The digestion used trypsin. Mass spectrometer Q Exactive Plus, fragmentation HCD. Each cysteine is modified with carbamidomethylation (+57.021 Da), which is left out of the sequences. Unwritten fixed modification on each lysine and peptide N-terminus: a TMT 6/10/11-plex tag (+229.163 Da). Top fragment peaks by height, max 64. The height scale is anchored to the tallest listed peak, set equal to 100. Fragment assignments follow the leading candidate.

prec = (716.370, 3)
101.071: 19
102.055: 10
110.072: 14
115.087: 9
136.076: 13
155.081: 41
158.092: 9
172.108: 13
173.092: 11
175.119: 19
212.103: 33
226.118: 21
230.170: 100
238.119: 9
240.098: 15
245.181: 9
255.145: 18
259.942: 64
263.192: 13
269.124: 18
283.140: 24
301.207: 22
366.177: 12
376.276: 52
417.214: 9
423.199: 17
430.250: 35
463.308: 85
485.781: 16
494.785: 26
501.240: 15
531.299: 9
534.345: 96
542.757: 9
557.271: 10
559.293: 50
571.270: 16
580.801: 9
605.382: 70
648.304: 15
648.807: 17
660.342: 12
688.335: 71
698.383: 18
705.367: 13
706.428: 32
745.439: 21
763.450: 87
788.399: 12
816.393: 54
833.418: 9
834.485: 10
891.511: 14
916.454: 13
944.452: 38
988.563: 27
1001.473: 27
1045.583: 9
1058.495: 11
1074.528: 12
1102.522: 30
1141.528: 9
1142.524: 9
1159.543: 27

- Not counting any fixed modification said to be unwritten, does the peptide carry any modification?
  No, there is none to report.

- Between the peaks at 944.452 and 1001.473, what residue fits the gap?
  Delta = 57.021; match: glycine (G) (residue mass 57.021).

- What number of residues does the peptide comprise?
  Residue count: 18.

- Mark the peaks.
  y1 +K (376.276), y2 +S (463.308), y3 +A (534.345), y4 +A (605.382), y5 +T (706.428), y6 +G (763.450), y7 +A (834.485), y8 +G (891.511), y9 +P (988.563), y9^2 (494.785), y10 +G (1045.583), b1 +A (301.207), b2 +E (430.250), b3 +E (559.293), b4 +E (688.335), b5 +Q (816.393), b6 +Q (944.452), b7 +G (1001.473), b8 +T (1102.522), b9 +G (1159.543), y6-18 (745.439), y9-18^2 (485.781), b9-18 (1141.528), b9-17 (1142.524), a3 (531.299), a4 (660.342), a5 (788.399), a6 (916.454), a8 (1074.528), int GP (155.081), int TA (173.092), int GPG (212.103), int PGA (226.118), int GPGA (283.140), immonium Q (101.071), immonium E (102.055), intact tag (230.170)

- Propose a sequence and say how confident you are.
  AEEEQQGTGPGAGTAASK
Confidence: 99%